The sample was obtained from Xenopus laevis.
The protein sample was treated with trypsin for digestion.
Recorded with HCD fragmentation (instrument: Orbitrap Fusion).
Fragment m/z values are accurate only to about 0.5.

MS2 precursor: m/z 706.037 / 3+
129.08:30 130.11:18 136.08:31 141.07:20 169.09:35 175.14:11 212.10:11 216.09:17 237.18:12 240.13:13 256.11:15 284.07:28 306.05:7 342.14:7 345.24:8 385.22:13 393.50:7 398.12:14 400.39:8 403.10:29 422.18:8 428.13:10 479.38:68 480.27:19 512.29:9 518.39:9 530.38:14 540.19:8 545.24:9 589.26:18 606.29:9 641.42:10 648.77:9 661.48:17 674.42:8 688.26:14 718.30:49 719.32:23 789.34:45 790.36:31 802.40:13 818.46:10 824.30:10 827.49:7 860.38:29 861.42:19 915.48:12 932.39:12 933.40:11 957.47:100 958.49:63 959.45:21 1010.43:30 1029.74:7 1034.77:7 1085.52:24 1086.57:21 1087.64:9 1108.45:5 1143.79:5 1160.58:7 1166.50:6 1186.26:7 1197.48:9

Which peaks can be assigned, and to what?
- y1 +R, 175.14
- y3 +AV, 345.24
- y5 +NA, 530.38
- y7 +GM, 718.30
- y8 +A, 789.34
- y9 +A, 860.38
- y10 +P, 957.47
- y10++, 479.38
- y12 +GA, 1085.52
- b4, 422.18
- b6 +LA, 606.29
- b8 +VL, 818.46
- b9 +N, 932.39
- b11++ +VG, 545.24
- y2-H2O, 256.11
- y4-H2O, 398.12
- y5-H2O, 512.29
- b6-NH3, 589.26
- b7-NH3, 688.26
- b9-NH3, 915.48
- imm Y, 136.08
- y7 M+1, 719.32
- y9 M+1, 861.42
- y10 M+1, 958.49

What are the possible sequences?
{"SGYNLAVLNVGAPAAGMNAAVR": "99%"}